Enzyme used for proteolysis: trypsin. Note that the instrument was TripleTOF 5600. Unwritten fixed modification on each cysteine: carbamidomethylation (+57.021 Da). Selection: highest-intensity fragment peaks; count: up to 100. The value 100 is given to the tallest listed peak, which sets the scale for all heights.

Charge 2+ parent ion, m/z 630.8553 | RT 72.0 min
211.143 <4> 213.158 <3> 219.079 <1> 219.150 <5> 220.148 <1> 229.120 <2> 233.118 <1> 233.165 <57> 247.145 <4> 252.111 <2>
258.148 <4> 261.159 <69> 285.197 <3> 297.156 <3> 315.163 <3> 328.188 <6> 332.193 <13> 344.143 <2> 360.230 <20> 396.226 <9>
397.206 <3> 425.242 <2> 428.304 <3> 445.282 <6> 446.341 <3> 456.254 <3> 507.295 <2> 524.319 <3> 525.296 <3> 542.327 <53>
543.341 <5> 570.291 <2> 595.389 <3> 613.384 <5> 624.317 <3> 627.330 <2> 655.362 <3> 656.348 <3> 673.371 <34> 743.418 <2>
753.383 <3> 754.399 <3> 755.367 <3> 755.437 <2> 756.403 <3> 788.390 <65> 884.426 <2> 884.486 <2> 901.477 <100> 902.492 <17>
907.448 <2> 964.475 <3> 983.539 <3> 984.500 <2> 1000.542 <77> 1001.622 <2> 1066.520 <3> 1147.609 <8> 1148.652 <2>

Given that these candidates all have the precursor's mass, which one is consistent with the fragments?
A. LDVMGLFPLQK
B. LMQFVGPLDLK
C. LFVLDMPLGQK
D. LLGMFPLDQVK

C = LFVLDMPLGQK.

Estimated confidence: 0.99
Fragment assignments:
211.143	internal PL
213.158	internal VL
219.150	internal FV-CO
229.120	internal LD
233.165	a2
247.145	internal FV
258.148	y2-NH3
261.159	b2
315.163	y3-NH3
328.188	internal VLD
332.193	y3
360.230	b3
445.282	y4
525.296	y5-NH3
542.327	y5
656.348	y6-NH3
673.371	y6
788.390	y7
901.477	y8
983.539	y9-NH3
1000.542	y9
1147.609	y10